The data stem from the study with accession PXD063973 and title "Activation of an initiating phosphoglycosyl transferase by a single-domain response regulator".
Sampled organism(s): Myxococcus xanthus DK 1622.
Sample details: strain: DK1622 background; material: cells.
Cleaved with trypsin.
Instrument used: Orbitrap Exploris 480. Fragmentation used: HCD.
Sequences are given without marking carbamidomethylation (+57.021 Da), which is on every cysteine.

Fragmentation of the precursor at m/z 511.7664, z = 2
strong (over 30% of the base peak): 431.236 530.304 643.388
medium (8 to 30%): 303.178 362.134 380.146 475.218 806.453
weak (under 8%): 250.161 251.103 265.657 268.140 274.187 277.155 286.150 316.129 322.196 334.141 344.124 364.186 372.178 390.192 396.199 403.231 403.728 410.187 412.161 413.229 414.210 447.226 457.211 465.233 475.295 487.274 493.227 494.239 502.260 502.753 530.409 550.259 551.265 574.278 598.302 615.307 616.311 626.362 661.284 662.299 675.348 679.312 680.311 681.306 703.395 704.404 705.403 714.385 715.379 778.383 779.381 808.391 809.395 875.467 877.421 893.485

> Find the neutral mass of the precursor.
It is 1021.518 Da, since (m/z − 1.00728) × 2 gives that value.

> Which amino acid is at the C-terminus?
Arginine [R].

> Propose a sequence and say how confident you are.
ESYLVQQR
How sure: 99%

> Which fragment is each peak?
303.18 = y2, 431.24 = y3, 530.30 = y4, 265.66 = y4^2+, 643.39 = y5, 322.20 = y5^2+, 806.45 = y6, 403.73 = y6^2+, 893.49 = y7, 380.15 = b3, 493.23 = b4, 286.15 = y2-NH3, 413.23 = y3-H2O, 414.21 = y3-NH3, 626.36 = y5-NH3, 875.47 = y7-H2O, 362.13 = b3-H2O, 475.22 = b4-H2O, 465.23 = a4, 251.10 = int. SY, 277.16 = int. YL, 364.19 = int. SYL

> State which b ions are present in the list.
b3 and b4.

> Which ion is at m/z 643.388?
m/z 643.388 is due to y5, that is, the last 5 residues (LVQQR), charge 1+.

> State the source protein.
Propionyl-CoA carboxylase, alpha subunit (pccA, Q1DDA2), residues 60 to 67.

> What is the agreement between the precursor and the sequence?
The calculated value is m/z 511.7669, and the resulting error is -1.0 ppm.